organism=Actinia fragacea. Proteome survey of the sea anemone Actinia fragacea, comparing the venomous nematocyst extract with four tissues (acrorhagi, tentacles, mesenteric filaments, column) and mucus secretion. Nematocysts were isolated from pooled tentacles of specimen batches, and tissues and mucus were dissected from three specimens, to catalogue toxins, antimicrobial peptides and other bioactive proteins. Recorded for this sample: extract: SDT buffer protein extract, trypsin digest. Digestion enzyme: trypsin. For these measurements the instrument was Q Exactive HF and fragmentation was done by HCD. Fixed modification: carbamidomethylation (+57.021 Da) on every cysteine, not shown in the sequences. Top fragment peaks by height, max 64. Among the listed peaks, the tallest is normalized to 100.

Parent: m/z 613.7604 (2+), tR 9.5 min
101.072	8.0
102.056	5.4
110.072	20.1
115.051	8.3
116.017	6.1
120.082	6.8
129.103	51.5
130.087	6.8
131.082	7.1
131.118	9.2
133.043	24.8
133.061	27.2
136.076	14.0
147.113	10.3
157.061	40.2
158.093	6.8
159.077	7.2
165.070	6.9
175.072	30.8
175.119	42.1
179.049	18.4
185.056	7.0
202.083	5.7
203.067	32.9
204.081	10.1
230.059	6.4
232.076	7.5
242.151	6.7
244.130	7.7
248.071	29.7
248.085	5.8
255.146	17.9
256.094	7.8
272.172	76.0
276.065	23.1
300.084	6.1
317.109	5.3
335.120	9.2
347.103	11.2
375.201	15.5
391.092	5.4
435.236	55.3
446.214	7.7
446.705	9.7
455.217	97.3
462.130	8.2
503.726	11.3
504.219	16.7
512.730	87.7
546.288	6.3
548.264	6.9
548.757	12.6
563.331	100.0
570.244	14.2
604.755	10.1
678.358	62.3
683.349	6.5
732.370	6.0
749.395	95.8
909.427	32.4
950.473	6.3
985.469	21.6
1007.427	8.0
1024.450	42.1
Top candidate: SDN(deam)CADKYPR, 0.99
Bond coverage: 9 of 9 | Source protein: Uncharacterized protein LOC116306328 (LOC116306328, A0A6P8IYH9) | Residues: 25-34 | Precursor neutral mass: 1225.506 Da
Peaks accounted for: y4 = 563.331, y7^2 = 455.217, y6 = 749.395, y8^2 = 512.730, y2 = 272.172, y5 = 678.358, y3 = 435.236, y1 = 175.119, y8 = 1024.450, b2 = 203.067, y7 = 909.427, a2 = 175.072, N(deam)C-CO internal = 248.071, imm C(cam) = 133.043, N(deam)C internal = 276.065, y2-NH3 = 255.146, y8-NH3^2 = 504.219, y6^2 = 375.201, y9^2 = 570.244, imm Y = 136.076, y8-H2O^2 = 503.726, N(deam)CA internal = 347.103, CA-CO internal = 204.081, precursor-H2O^2 = 604.755, y7-NH3^2 = 446.705, DN(deam)CA internal = 462.130, y8-NH3 = 1007.427, DK internal = 244.130, y7-H2O^2 = 446.214, CA internal = 232.076, b2-H2O = 185.056, y1-NH3 = 158.093, b3-H2O = 300.084, y6-NH3 = 732.370, DN(deam)C internal = 391.092